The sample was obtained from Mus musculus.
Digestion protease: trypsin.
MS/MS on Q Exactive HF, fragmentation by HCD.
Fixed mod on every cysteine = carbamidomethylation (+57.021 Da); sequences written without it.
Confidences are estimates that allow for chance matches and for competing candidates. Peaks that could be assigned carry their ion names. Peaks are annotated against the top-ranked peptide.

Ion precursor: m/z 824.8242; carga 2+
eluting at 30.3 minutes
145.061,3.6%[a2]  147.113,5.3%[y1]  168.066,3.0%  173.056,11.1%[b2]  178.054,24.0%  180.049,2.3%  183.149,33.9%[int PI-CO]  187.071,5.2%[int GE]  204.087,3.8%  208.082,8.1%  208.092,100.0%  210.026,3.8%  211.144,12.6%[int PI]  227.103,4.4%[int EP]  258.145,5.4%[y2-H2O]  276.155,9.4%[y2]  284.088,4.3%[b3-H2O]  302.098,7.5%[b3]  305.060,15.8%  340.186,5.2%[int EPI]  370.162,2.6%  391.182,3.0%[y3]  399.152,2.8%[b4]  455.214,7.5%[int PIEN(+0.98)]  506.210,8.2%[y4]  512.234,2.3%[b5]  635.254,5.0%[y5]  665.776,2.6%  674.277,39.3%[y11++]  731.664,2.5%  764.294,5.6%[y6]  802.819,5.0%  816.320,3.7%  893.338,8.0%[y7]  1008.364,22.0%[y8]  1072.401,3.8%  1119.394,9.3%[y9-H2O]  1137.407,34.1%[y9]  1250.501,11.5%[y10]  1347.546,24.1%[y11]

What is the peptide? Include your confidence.
DGEPIEN(+0.98)EEEDDEK (prob. 0.99)

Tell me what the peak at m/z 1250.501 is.
m/z 1250.501 represents y10, namely the last 10 residues (IENEEEDDEK), charge 1+.

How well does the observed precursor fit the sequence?
Taking 824.8209 as the calculated m/z, the error equals +4.1 ppm.

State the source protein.
Neural cell adhesion molecule 1 (Ncam1, P13595), residues 250 to 263.